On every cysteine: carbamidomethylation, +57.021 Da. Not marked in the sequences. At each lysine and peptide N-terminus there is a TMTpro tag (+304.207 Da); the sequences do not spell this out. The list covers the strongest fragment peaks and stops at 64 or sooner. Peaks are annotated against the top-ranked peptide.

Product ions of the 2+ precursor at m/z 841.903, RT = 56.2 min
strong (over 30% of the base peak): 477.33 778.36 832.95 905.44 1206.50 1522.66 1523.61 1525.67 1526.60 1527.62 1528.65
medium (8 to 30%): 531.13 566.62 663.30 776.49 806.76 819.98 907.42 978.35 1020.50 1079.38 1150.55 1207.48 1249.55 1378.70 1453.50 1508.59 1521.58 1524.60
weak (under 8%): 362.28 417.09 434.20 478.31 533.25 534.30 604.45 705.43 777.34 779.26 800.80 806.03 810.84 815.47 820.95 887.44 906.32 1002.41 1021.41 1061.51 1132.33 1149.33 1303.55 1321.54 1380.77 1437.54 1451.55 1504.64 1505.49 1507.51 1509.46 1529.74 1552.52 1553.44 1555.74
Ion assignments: y4 = 434.20; y5 +V = 533.25; y6 +A = 604.45; y7 +T = 705.43; y8 +A = 776.49; y9 +E = 905.44; y10 +D = 1020.50; y12 +GE = 1206.50; y13 +D = 1321.54; b1 +G = 362.28; b2 +D = 477.33; b3 +G = 534.30; b4 +E = 663.30; b5 +D = 778.36; b6 +E = 907.42; b7 +A = 978.35; b8 +T = 1079.38; b9 +A = 1150.55; b10 +V = 1249.55; b11 +M = 1380.77; b12 +G = 1437.54; b13 +A = 1508.59; y9-H2O = 887.44; y10-H2O = 1002.41; y13-H2O = 1303.55; b8-H2O = 1061.51; parent-H2O 2+ = 832.95; b2 iso1 = 478.31; y8 iso1 = 777.34; b5 iso1 = 779.26; y9 iso1 = 906.32; y10 iso1 = 1021.41; y12 iso1 = 1207.48; b13 iso1 = 1509.46
Peptide candidates:
1. GDGEDEATAVMGAR	99%
Elemental formula: C61[13C]7H112N18[15N]2O27S | Theoretical neutral mass: 1681.7902 Da | Explained intensity: 57% | Bonds covered: 13 of 13 | Measured neutral mass: 1681.791 Da | Order taken from the database: none

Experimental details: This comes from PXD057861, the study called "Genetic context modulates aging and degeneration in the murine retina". Sampled organism(s): Mus musculus. Conditions of this sample: material: retina; mixed conditions: nine mouse strains at 4, 12 and 18 months, both sexes, plus pooled carrier channel. The proteins underwent trypsin digestion. Instrument and fragmentation method: Orbitrap Eclipse, CID. Low-resolution MS/MS; allow 0.5 m/z on fragment masses.